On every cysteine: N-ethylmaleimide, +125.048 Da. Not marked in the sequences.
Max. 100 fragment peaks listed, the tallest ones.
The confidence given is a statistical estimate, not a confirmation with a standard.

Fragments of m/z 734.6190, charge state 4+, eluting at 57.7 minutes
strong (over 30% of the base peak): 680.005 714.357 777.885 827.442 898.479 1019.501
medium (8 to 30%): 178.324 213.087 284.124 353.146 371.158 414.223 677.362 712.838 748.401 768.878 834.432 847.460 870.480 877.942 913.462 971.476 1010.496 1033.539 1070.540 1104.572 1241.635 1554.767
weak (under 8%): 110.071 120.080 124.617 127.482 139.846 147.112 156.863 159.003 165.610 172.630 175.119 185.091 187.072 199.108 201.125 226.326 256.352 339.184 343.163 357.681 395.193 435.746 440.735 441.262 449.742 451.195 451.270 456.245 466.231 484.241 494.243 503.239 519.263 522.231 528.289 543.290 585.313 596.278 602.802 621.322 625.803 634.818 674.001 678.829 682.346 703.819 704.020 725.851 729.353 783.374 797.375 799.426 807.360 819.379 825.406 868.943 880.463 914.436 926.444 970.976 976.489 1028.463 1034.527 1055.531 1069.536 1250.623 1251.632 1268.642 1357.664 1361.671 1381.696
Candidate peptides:
* RAGVGSGELAPDASLPTDHAGEVAPEYIR: 99%
Mods: none
Chemical formula: C126H199N37O44
Calculated mass: 2934.4472 Da
Precursor mass error: -0.1 ppm
Neutral mass: 2934.447 Da
Order taken from the database: R1-G5, G21-V23, P25-E26, Y27-I28
Explained peaks: 110.071 is imm H; 175.119 is y1; 185.091 is internal PD-28; 187.072 is internal GE; 199.108 is internal PT; 201.125 is internal SL; 213.087 is internal PD; 284.124 is internal APD; 339.184 is y5^2+; 357.681 is b8^2+; 371.158 is internal PDAS; 414.223 is b9^2+; 440.735 is b10-18^2+; 441.262 is b5; 449.742 is b10^2+; 451.195 is internal PTDH; 451.270 is y3; 484.241 is internal PDASL; 522.231 is internal PTDHA; 528.289 is b6; 585.313 is b7; 621.322 is y11^2+; 634.818 is b14^2+; 677.362 is y5; 678.829 is y12^2+; 680.005 is y19^3+; 714.357 is b8; 729.353 is y13^2+; 748.401 is y6; 768.878 is y14-18^2+; 777.885 is y14^2+; 827.442 is b9; 834.432 is y15^2+; 868.943 is y16-18^2+; 870.480 is a10; 877.942 is y16^2+; 880.463 is b10-18; 898.479 is b10; 913.462 is y17^2+; 970.976 is y18^2+; 971.476 is b21-18^2+; 1010.496 is y19-18^2+; 1019.501 is y19^2+; 1033.539 is y9; 1104.572 is y10; 1241.635 is y11; 1250.623 is b14-18; 1251.632 is b14-18 isotope; 1268.642 is b14; 1554.767 is y14

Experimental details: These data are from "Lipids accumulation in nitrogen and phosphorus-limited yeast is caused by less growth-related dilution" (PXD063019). Species listed for the study: Yarrowia lipolytica and Rhodotorula toruloides. Experimental condition: strain: IFO0880; material: cells; method: label-free data-dependent acquisition, Orbitrap Fusion Lumos. Cleavage enzyme: trypsin. Method used for fragmentation: HCD.